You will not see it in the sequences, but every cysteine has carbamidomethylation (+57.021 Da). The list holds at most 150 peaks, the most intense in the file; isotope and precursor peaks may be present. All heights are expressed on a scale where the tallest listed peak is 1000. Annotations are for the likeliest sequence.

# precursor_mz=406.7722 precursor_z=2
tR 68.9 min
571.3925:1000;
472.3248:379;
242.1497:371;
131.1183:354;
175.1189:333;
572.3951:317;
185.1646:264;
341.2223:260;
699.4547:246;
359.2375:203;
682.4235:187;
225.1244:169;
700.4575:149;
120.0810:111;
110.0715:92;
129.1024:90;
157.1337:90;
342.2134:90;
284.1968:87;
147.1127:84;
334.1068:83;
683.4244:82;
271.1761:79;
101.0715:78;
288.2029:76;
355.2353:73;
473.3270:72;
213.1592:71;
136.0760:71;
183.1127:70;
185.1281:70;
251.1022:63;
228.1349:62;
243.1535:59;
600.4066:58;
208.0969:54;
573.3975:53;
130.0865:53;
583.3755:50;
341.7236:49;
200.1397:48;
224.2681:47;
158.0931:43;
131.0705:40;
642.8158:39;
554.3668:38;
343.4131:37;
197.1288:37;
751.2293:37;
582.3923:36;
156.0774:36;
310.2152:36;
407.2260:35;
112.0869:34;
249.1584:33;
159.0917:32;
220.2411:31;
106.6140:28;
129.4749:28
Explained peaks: {"175.1189": "y1 +R", "288.2029": "y2 +L", "359.2375": "y3 +A", "472.3248": "y4 +L", "571.3925": "y5 +V", "699.4547": "y6 +Q", "242.1497": "b2 +IQ", "341.2223": "b3 +V", "158.0931": "y1-NH3", "271.1761": "y2-NH3", "342.2134": "y3-NH3", "554.3668": "y5-NH3", "682.4235": "y6-NH3", "225.1244": "b2-NH3", "157.1337": "int LA-CO", "185.1281": "int LA", "185.1646": "int VL-CO", "200.1397": "int QV-CO", "213.1592": "int VL", "228.1349": "int QV", "284.1968": "int VLA", "101.0715": "imm(Q)", "112.0869": "imm(R-NH3)", "243.1535": "b2 M+1", "473.3270": "y4 M+1", "572.3951": "y5 M+1", "573.3975": "y5 M+2", "683.4244": "y6-NH3 M+1", "700.4575": "y6 M+1"}
Candidate: IQVLALR
Estimated confidence: near certain
Chemical formula: C37H69N11O9; Monoisotopic mass: 811.5280 Da; Error: +2.3 ppm; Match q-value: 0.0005; Protein: Uncharacterized protein (CHLRE_14g624900v5, A8IUF4); Residues: 222-228; Organism: Chlamydomonas reinhardtii; Order not fixed by the main ion series: none

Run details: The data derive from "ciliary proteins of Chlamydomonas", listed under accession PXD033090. In terms of species, the sample is from Chlamydomonas reinhardtii. Sample conditions: strain: 21gr (CC-1690, mt+); genotype: wild type; material: cilia. The digestion used trypsin. Data were collected with HCD fragmentation on Q Exactive HF.